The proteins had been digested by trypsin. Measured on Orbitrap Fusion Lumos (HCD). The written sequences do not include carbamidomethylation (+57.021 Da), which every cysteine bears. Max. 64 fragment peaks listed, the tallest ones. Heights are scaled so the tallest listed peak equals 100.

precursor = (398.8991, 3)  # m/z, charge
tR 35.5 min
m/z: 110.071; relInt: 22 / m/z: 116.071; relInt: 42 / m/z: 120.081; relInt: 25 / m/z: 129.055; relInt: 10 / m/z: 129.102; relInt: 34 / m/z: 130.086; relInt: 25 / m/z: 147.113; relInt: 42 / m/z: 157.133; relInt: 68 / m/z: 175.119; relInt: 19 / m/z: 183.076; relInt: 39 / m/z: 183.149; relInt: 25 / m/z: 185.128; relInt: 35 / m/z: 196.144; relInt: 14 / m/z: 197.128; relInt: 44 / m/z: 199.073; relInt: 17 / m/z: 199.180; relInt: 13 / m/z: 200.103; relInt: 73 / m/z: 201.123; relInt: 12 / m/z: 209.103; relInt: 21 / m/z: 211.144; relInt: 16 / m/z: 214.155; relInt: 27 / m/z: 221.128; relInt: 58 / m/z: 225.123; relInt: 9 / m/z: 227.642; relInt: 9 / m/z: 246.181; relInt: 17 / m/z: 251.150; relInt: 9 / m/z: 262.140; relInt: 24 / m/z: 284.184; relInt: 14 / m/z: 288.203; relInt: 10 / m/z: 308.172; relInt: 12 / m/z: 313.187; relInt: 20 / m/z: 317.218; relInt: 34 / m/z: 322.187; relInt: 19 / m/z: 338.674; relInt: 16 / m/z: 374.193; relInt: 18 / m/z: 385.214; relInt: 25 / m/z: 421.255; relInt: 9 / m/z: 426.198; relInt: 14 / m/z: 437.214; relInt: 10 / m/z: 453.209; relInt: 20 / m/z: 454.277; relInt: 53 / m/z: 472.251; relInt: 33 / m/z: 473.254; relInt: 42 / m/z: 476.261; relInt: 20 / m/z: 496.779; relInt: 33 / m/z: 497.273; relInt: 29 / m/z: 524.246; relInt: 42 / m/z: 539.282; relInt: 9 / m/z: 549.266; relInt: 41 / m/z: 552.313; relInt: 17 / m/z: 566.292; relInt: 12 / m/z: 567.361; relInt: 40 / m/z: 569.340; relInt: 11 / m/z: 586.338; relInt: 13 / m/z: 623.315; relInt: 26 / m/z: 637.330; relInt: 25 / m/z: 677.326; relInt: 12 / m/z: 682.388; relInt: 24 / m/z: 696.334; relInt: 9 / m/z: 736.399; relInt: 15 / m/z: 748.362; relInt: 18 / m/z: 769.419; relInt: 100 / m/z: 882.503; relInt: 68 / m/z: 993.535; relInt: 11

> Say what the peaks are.
y1 +K 147.113, y2 +V 246.181, y3 +A 317.218, y4 +H 454.277, y4++ 227.642, y5 +I 567.361, y5++ 284.184, y6 +D 682.388, y7 +S 769.419, y7++ 385.214, y8 +L 882.503, b2 +IA 185.128, b3 +Q 313.187, y1-H2O 129.102, y1-NH3 130.086, y9-NH3 993.535, y9-H2O++ 496.779, y9-NH3++ 497.273, a2 157.133, int(AQ) 200.103, int(LS) 201.123, int(HA) 209.103, int(IH) 251.150, int(HAV) 308.172, int(IHA) 322.187, int(IHAV) 421.255, int(DIHA) 437.214, int(SDIH) 453.209, H immonium 110.071

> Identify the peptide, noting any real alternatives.
- IAQLSDIHAVK (confidence 99%)